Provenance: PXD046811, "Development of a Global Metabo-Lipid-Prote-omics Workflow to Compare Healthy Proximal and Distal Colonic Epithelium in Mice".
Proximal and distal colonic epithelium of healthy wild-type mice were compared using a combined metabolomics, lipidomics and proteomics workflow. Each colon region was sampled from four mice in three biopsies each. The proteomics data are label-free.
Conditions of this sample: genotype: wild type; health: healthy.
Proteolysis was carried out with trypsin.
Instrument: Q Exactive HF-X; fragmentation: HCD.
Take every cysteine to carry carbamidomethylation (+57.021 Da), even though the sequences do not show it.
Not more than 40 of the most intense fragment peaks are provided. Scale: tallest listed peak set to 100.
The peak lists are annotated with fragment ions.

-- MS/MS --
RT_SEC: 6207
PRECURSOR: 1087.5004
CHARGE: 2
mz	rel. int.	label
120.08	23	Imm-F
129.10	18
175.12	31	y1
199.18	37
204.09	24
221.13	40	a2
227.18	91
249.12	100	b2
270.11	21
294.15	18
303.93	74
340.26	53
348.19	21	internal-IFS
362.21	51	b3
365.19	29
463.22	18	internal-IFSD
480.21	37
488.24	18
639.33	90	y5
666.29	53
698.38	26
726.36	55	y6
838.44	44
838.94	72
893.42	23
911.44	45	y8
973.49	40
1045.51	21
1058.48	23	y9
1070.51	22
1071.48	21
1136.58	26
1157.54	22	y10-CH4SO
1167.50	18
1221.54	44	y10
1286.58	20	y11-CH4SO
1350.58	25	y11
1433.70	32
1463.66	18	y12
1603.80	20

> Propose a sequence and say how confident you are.
TFIFSDLEYM[+15.9949]GQSPGFYR (almost certain)

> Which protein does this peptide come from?
Tryptophan--tRNA ligase, cytoplasmic (Wars1, P32921), residues 236 to 253.

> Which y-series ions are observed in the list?
y1, y5, y6, y8, y9, y10, y11 and y12.

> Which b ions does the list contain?
b2 and b3.

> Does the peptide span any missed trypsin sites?
Zero.